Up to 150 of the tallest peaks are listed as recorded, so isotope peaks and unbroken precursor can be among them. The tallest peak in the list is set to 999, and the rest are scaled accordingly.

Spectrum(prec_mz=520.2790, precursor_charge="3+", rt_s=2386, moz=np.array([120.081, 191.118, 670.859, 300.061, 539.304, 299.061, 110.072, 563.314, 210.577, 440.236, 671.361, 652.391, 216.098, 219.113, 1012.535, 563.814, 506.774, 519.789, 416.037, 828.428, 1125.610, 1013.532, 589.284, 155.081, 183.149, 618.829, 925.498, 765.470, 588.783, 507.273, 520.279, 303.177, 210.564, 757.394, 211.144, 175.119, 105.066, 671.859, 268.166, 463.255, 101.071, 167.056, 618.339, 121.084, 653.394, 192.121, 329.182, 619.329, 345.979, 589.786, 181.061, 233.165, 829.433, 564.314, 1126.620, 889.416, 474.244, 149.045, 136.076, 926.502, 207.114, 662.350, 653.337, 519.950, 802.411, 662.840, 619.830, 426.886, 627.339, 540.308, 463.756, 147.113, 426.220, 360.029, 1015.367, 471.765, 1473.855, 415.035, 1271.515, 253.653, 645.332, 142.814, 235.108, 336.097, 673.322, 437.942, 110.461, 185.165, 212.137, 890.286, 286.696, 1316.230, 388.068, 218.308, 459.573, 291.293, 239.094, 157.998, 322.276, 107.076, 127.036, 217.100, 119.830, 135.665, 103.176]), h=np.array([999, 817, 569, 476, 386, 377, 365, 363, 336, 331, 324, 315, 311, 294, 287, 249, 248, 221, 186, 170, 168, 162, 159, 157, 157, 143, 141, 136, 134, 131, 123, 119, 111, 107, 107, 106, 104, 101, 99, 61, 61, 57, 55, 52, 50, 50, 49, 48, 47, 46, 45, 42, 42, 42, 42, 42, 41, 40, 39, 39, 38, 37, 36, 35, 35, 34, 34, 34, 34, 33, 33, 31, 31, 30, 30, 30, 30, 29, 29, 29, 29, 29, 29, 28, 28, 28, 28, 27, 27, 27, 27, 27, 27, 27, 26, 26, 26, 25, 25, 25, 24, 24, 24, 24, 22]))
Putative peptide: AFSQLSC[Carbamidomethyl]LIVHQR
Estimated confidence: very strong
Modifications: carbamidomethylation on C7 | Formula: C68H111N21O19S | Error: +4.2 ppm | Cleavages seen: 11 of 12 | Species: Homo sapiens | Stretches of unproven order: A1-F2
Peak labels:
175.119 y1+
303.177 y2+
440.236 y3+
539.304 y4+
652.391 y5+
765.470 y6+
925.498 y7+
463.255 y7++
1012.535 y8+
506.774 y8++
1125.610 y9+
563.314 y9++
627.339 y10++
670.859 y11++
219.113 b2+
618.339 y10-H2O++
618.829 y10-NH3++
662.350 y11-NH3++
889.416 b8-H2O+
191.118 a2+
520.279 parent+++
207.114 int. FS-CO
216.098 int. SQ
235.108 int. FS
329.182 int. SQL
101.071 imm(Q)
110.072 imm(H)
120.081 imm(F)
121.084 imm(F) iso1
192.121 a2+ iso1
217.100 int. SQ iso1
463.756 y7++ iso1
507.273 y8++ iso1
540.308 y4+ iso1
563.814 y9++ iso1
564.314 y9++ iso2
619.329 y10-NH3++ iso1
619.830 y10-NH3++ iso2
653.394 y5+ iso1
671.361 y11++ iso1
671.859 y11++ iso2
926.502 y7+ iso1
1013.532 y8+ iso1
1126.620 y9+ iso1

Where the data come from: Organism of origin: Homo sapiens. The sample: strain: U2OS; material: cells; method: Q Exactive HF; fraction: F6. The digest was prepared with trypsin. The fragments were produced by HCD.